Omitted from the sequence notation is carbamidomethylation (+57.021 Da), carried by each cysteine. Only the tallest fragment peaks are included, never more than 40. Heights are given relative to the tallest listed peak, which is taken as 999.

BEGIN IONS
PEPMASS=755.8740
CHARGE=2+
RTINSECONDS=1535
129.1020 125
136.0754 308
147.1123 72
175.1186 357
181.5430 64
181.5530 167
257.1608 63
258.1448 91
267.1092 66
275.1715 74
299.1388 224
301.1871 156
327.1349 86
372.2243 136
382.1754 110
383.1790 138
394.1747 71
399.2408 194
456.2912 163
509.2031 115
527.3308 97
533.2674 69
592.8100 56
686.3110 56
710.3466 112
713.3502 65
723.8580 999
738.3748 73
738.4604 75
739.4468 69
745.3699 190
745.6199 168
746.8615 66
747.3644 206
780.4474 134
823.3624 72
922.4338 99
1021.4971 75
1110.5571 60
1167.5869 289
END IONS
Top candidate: YYGGGSEGGRAPK(prop)R
How sure: 40%
Measured neutral mass: 1509.733 Da
Fragment matches: 175.1186 is y1 | 136.0754 is imm(Y) | 1167.5869 is y12-NH3 | 299.1388 is a2 | 747.3644 is precursor-NH3++ | 399.2408 is y7++ | 456.2912 is y3 | 780.4474 is y7-NH3 | 527.3308 is y4 | 327.1349 is b2 | 746.8615 is precursor-H2O++ | 1110.5571 is y11-NH3 | 592.8100 is y12++

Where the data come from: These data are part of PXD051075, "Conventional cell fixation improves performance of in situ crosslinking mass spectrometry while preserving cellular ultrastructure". Species listed for the study: Escherichia coli and Homo sapiens. The enzyme used for digestion was trypsin. Fragmentation: HCD; instrument: Orbitrap Eclipse.